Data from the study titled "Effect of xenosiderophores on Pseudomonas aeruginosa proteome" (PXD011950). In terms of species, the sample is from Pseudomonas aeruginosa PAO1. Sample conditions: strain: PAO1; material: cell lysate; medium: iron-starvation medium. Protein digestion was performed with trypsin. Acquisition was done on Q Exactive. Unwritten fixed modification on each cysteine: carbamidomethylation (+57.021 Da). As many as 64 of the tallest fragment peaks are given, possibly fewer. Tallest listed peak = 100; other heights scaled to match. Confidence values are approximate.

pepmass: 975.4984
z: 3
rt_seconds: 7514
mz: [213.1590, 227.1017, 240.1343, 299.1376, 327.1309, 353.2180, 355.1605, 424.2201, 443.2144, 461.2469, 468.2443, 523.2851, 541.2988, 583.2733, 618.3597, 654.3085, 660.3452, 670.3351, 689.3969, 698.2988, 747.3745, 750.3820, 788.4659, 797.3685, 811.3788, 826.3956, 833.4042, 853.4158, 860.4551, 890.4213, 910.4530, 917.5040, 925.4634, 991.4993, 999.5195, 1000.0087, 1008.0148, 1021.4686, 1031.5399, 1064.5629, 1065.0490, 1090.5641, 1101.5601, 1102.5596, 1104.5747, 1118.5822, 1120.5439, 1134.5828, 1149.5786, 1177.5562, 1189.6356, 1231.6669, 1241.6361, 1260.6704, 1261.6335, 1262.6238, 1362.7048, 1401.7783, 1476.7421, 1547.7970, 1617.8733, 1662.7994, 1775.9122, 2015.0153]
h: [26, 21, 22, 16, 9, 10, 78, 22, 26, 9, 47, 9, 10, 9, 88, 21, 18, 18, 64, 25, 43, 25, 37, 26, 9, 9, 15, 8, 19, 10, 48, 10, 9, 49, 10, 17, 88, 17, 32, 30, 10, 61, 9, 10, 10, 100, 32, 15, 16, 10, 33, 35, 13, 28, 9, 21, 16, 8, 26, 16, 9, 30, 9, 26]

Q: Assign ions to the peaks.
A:
y3: 424.2201
y4: 523.2851
y5: 660.3452
y6: 747.3745
y7: 860.4551
y8: 991.4993
y9: 1090.5641
y10: 1189.6356
y11: 1260.6704
y13: 1476.7421
y14: 1547.7970
y15: 1662.7994
y16: 1775.9122
y19: 2015.0153
y19^2: 1008.0148
y20^2: 1064.5629
y23^2: 1241.6361
b2: 213.1590
b4: 443.2144
b7: 797.3685
b8: 910.4530
b11: 1149.5786
y19-NH3^2: 999.5195
internal PE: 227.1017
internal PAA: 240.1343
internal LPAA: 353.2180
internal PEQ: 355.1605
internal PEQL: 468.2443

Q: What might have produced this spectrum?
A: LVDDPEQLPAAIDADTAVVMLSHVNYK
Assignment confidence: confident, 99%

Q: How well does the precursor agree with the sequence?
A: Since the calculated m/z is 975.4952, the error works out to +3.3 ppm.

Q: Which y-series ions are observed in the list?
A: y3, y4, y5, y6, y7, y8, y9, y10, y11, y13, y14, y15, y16, y19, y20 and y23.

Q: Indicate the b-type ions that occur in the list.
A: b2, b4, b7, b8 and b11.